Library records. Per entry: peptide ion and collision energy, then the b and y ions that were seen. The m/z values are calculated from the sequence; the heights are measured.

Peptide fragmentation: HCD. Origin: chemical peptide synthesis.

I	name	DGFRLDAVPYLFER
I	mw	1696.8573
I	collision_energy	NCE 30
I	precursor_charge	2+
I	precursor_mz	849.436
Ion m/z	Intensity	Annotation
175.12	107	y1
704.34	107	b6
791.92	1000	y13^2+
824.43	107	y6
874.44	71	b8
994.54	143	y8
1109.56	36	y9
1222.65	36	y10

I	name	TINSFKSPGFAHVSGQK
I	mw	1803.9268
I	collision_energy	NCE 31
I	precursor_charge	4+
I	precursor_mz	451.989
Ion m/z	Intensity	Annotation
147.11	550	y1
215.14	410	b2
275.17	40	y2
328.18	400	y6^2+
329.18	80	b3
332.19	130	y3
343.18	170	y10^3+
346.19	20	b6^2+
363.70	150	y7^2+
372.19	40	y11^3+
414.89	60	y12^3+
416.21	60	b4
419.22	660	y4
437.23	120	y8^2+
438.23	20	b8^2+
463.91	80	y13^3+
465.74	220	y9^2+
466.75	40	b9^2+
492.92	300	y14^3+
514.27	1000	y10^2+
518.29	530	y5
530.94	730	y15^3+
557.79	620	y11^2+
568.63	170	y16^3+
621.83	290	y12^2+
644.33	20	b12^2+
655.35	380	y6
691.38	40	b6
695.37	130	y13^2+
726.39	240	y7
738.88	80	y14^2+
778.41	30	b7
795.90	30	y15^2+
873.46	70	y8
930.48	140	y9
932.48	20	b9
1027.53	220	y10
1079.55	20	b10
1114.56	110	y11

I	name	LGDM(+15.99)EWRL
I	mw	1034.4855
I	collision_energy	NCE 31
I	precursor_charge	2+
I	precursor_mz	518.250
Ion m/z	Intensity	Annotation
132.10	170	y1
171.11	130	b2
286.14	160	b3
288.20	140	y2
375.68	60	y5^2+
433.20	70	y6^2+
452.70	110	b7^2+
461.71	70	y7^2+
474.28	310	y3
603.32	310	y4
750.36	220	y5
865.39	270	y6
904.40	40	b7
922.41	1000	y7

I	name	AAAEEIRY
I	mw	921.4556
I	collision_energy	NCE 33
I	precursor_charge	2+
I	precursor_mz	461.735
Ion m/z	Intensity	Annotation
143.08	560	b2
182.08	170	y1
214.12	80	b3
338.18	130	y2
343.16	10	b4
371.20	30	b7^2+
451.27	350	y3
580.31	520	y4
709.35	560	y5
780.39	1000	y6
851.43	180	y7

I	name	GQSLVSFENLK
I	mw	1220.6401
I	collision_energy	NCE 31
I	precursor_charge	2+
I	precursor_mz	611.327
Ion m/z	Intensity	Annotation
147.11	30	y1
186.09	510	b2
260.20	40	y2
273.12	290	b3
374.24	160	y3
386.20	50	b4
418.73	10	y7^2+
485.27	50	b5
503.28	100	y4
572.30	10	b6
650.35	180	y5
719.37	20	b7
737.38	1000	y6
836.45	790	y7
949.54	250	y8
1036.57	750	y9

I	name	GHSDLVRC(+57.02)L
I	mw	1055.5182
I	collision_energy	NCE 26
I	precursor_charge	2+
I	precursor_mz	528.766
Ion m/z	Intensity	Annotation
195.09	750	b2
282.12	120	b3
292.13	40	y2
383.20	20	b7^2+
397.15	60	b4
448.23	100	y3
463.22	90	b8^2+
500.26	120	y8^2+
510.23	60	b5
547.30	100	y4
609.30	50	b6
660.39	120	y5
765.40	30	b7
775.41	260	y6
862.45	1000	y7

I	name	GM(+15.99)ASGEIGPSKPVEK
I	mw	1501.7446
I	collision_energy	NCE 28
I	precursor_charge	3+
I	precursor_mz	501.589
Ion m/z	Intensity	Annotation
147.11	60	y1
205.06	280	b2
276.10	70	b3
276.16	40	y2
363.13	20	b4
392.73	100	y7^2+
421.24	180	y8^2+
472.28	120	y4
477.78	160	y9^2+
542.31	50	y10^2+
549.20	20	b6
570.82	240	y11^2+
600.37	20	y5
614.33	480	y12^2+
649.85	1000	y13^2+
687.40	30	y6
784.46	190	y7
841.48	330	y8
954.56	70	y9

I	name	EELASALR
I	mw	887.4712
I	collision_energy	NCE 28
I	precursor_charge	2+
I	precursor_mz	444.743
Ion m/z	Intensity	Annotation
175.12	90	y1
259.09	240	b2
259.16	20	y5^2+
288.20	80	y2
315.70	60	y6^2+
359.24	210	y3
372.18	40	b3
446.27	1000	y4
517.31	1000	y5
630.39	580	y6
759.44	30	y7

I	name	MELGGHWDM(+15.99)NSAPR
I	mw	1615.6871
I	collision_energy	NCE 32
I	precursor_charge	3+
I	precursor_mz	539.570
Ion m/z	Intensity	Annotation
175.12	120	y1
261.09	770	b2
272.17	220	y2
313.14	40	b6^2+
343.21	140	y3
374.17	50	b3
430.24	160	y4
544.28	130	y5
565.25	330	y9^2+
593.76	140	y10^2+
622.27	520	y11^2+
678.81	1000	y12^2+
691.32	150	y6
743.33	320	y13^2+
806.35	300	y7
992.43	410	y8

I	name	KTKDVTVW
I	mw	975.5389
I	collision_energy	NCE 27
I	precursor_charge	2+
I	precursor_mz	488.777
Ion m/z	Intensity	Annotation
205.10	890	y1
230.15	20	b2
304.17	170	y2
337.20	40	b6^2+
358.24	20	b3
386.73	160	b7^2+
473.27	30	b4
572.34	150	b5
673.39	220	b6
747.40	30	y6
772.46	1000	b7
848.45	100	y7

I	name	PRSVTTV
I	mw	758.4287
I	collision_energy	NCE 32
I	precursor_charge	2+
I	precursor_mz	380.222
Ion m/z	Intensity	Annotation
118.09	949	y1
219.13	633	y2
220.63	63	b4^2+
254.16	354	b2
271.16	76	b5^2+
321.68	25	b6^2+
341.19	418	b3
440.26	734	b4
506.28	63	y5
541.31	1000	b5
642.36	570	b6
662.38	38	y6

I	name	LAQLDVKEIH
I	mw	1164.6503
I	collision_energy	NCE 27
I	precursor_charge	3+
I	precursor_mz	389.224
Ion m/z	Intensity	Annotation
156.08	630	y1
185.13	230	b2
263.65	50	y4^2+
269.16	230	y2
313.19	650	b3
370.70	90	y6^2+
398.20	170	y3
427.24	290	y7^2+
491.27	300	y8^2+
526.30	300	y4
526.79	1000	y9^2+
541.30	30	b5
625.37	160	y5
740.39	300	y6
853.48	310	y7
897.50	60	b8

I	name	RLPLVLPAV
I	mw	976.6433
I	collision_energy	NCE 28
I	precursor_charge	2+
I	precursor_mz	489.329
Ion m/z	Intensity	Annotation
118.09	40	y1
189.12	30	y2
286.18	580	y3
290.20	20	b5^2+
346.74	40	b6^2+
395.27	30	b7^2+
399.26	50	y4
480.33	30	b4
579.40	280	b5
692.48	1000	b6
860.57	100	b8